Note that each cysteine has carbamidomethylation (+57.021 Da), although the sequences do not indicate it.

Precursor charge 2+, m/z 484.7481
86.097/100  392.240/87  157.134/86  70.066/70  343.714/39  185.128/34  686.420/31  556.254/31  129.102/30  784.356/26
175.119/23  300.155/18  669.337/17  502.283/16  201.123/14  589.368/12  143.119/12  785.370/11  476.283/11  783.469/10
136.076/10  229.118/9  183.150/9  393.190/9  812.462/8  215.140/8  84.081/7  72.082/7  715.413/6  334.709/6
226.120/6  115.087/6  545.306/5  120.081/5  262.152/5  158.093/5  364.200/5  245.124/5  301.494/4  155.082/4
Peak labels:
imm L/I: 86.097
imm Y: 136.076
a2: 157.134
y1-NH3: 158.093
y1: 175.119
b2: 185.128
internal-LD-CO: 201.123
internal-LD: 229.118
y2-NH3: 245.124
y2: 262.152
b3: 300.155
y3: 393.190
y4: 556.254
y5: 669.337
Peptide candidates:
1. ALDLYMSR [possible, 50%]
2. ALDIYMSR [possible, 50%]
Neutral mass: 967.482 Da
Apparently also in the isolation window: IAPPLTISR (2+), giving y4 476.283, y5 589.368, y6 686.420, y7 783.469

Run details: The sample under study is from Streptomyces peucetius subsp. caesius. Enzymatic digestion was performed using trypsin. Instrument and fragmentation method: Q Exactive HF, HCD.